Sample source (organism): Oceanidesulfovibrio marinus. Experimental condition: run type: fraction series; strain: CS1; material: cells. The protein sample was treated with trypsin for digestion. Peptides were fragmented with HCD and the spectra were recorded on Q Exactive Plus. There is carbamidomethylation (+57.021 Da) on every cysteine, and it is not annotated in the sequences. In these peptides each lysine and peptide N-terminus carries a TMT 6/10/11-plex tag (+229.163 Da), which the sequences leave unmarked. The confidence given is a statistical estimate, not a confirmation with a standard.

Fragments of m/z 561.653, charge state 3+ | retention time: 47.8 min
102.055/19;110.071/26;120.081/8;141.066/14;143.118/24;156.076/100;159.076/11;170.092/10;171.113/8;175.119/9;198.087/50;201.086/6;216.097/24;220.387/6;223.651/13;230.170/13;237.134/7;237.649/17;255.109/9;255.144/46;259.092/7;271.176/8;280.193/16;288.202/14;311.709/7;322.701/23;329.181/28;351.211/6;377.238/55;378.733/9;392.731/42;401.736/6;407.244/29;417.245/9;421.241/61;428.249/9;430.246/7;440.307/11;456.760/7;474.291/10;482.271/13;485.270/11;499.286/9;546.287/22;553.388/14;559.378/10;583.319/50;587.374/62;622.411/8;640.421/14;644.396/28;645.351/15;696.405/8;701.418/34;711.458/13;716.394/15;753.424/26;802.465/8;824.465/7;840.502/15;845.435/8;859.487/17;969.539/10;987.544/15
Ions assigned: 156.076 [y1], 255.144 [y2], 482.271 [y4], 583.319 [y5], 696.405 [y6], 753.424 [y7], 824.465 [y8], 377.238 [b1], 474.291 [b2], 587.374 [b3], 644.396 [b4], 701.418 [b5], 802.465 [b6], 859.487 [b7], 987.544 [b9], 237.134 [y2-H2O], 645.351 [y14-NH3²⁺], 969.539 [b9-H2O], 559.378 [a3], 141.066 [GT-H2O internal], 143.118 [IG-CO internal], 159.076 [GT internal], 171.113 [IG internal], 198.087 [TN-H2O internal], 216.097 [TN internal], 329.181 [ITN internal], 428.249 [TNIV internal], 110.071 [imm H], 120.081 [imm F], 230.170 [whole tag]
Suggested sequence: FPIGGTGAGITNIVH (firm)
Elemental formula: C74[13C]4H124N19[15N]O21 | Explained intensity: 60% | Bonds covered: 13 of 14 | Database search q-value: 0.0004 | Protein: Dissimilatory-type sulfite reductase subunit beta (dsrB, A0A6P1ZKV4) | Taxon: Oceanidesulfovibrio marinus | Peptide ends: one end was not made by the enzyme | Residues the ladder does not order: N12-I13